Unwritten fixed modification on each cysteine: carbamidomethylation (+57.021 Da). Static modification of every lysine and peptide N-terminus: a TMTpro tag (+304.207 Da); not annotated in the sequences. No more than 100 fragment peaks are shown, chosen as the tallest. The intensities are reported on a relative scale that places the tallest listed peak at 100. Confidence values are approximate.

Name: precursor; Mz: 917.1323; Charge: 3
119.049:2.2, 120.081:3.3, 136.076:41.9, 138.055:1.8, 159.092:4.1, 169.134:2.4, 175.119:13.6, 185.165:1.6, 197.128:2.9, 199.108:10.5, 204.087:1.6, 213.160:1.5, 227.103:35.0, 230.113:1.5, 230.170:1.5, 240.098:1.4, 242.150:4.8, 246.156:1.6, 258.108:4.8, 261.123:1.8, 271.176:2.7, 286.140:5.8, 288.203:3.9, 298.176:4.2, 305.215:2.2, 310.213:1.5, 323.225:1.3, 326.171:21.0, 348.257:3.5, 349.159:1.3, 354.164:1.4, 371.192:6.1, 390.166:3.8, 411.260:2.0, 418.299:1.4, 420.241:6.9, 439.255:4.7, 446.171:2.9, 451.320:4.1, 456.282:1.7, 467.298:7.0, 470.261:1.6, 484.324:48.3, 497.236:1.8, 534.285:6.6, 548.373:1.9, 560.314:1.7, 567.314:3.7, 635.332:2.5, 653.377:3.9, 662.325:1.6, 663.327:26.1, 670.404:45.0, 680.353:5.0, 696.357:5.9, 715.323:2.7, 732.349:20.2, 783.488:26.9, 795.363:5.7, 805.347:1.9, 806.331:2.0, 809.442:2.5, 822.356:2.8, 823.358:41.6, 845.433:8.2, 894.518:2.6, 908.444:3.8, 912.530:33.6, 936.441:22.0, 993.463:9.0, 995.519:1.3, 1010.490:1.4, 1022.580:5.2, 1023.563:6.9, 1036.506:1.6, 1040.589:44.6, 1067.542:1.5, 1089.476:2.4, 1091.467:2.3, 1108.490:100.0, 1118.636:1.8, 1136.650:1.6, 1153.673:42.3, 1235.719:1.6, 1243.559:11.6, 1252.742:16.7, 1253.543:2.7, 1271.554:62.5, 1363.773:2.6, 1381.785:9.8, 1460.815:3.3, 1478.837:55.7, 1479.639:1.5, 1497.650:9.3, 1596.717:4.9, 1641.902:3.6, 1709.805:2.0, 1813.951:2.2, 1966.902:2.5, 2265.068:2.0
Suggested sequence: DNECLGDYPEVLQEIWPVLR
Estimated probability: 0.99
Modified residues: only the fixed ones
Theoretical neutral mass: 2748.3754 Da
Explained intensity: 90%
Backbone bonds with an ion: 18 of 19
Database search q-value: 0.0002
Protein match: CX3C chemokine receptor 1 (Cx3cr1, P35411)
Location: 173-192
Protein's organism: Rattus norvegicus
Precursor neutral mass: 2748.375 Da
Peak assignments: 136.076 Y immonium; 159.092 W immonium; 169.134 internal PV-CO; 175.119 y1; 185.165 internal VL-CO; 197.128 internal PV; 199.108 internal PE-CO; 213.160 internal VL; 227.103 internal PE; 230.113 internal QE-CO; 240.098 internal QE-H2O; 242.150 internal LQ; 258.108 internal QE; 261.123 internal YP; 271.176 y2-NH3; 286.140 internal LGD; 288.203 y2; 305.215 whole tag; 310.213 internal PVL; 326.171 internal PEV; 371.192 internal LQE; 390.166 internal YPE; 420.241 b1; 439.255 internal PEVL; 446.171 internal CLGD; 467.298 y4-NH3; 470.261 internal EVLQ; 484.324 y4; 534.285 b2; 567.314 internal PEVLQ; 635.332 a3; 653.377 y5-NH3; 663.327 b3; 670.404 y5; 696.357 y17+++; 783.488 y6; 795.363 a4; 805.347 b4-H2O; 806.331 b4-NH3; 823.358 b4; 894.518 y7-H2O; 908.444 a5; 912.530 y7; 936.441 b5; 993.463 b6; 1022.580 y8-H2O; 1023.563 y8-NH3; 1040.589 y8; 1091.467 b7-NH3; 1108.490 b7; 1136.650 y9-NH3; 1153.673 y9; 1235.719 y10-NH3; 1243.559 a8; 1252.742 y10; 1253.543 b8-H2O; 1271.554 b8; 1363.773 y11-H2O; 1381.785 y11; 1460.815 y12-H2O; 1478.837 y12; 1479.639 b10-H2O; 1497.650 b10; 1596.717 b11; 1641.902 y13; 1709.805 b12; 1813.951 y15; 1966.902 b14

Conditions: Organism: Rattus norvegicus. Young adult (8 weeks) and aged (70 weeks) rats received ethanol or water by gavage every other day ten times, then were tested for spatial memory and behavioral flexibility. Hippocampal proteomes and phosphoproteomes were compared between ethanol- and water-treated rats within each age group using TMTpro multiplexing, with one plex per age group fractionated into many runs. Sample details: material: hippocampus; time: aged (70 weeks old at start); tmt mix: ethanol gavage and water gavage rats; fraction: 22. The proteins underwent trypsin digestion. Spectra from Q Exactive HF.